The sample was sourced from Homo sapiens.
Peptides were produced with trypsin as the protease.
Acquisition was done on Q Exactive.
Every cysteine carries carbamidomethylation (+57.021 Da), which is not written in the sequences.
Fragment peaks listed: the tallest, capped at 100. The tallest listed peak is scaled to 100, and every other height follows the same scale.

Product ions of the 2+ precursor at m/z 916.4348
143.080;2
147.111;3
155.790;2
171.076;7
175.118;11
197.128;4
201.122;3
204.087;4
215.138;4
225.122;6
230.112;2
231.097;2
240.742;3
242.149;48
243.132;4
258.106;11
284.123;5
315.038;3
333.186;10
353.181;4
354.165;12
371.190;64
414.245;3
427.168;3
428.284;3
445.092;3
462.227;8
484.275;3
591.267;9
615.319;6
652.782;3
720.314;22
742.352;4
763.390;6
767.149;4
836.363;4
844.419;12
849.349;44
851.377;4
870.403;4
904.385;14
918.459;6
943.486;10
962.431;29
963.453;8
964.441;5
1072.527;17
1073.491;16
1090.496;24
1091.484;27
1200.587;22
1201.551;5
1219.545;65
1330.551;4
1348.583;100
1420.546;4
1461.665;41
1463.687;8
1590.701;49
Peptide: IQELEEQLEEEESAR 0.99
PTMs: none; Molecular formula: C75H122N20O33; Mass error: +3.7 ppm; Explained intensity: 72%; Cleavages seen: 12 of 14; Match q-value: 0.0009; Protein match: Myosin-9 (MYH9, P35579); Protein's organism: Homo sapiens; Specificity: one end was not made by the enzyme; Order taken from the database: I1-Q2, S13-A14
Fragment ions: 175.118 [y1], 215.138 [internal EL-CO], 225.122 [b2-NH3], 230.112 [internal QE-CO], 242.149 [b2], 243.132 [internal EL], 258.106 [internal QE], 333.186 [y3], 353.181 [b3-H2O], 354.165 [b3-NH3], 371.190 [b3], 462.227 [y4], 484.275 [b4], 591.267 [y5], 720.314 [y6], 742.352 [b6], 849.349 [y7], 851.377 [y14-NH3 2+], 870.403 [b7], 962.431 [y8], 1090.496 [y9], 1219.545 [y10], 1330.551 [y11-H2O], 1348.583 [y11], 1461.665 [y12], 1590.701 [y13]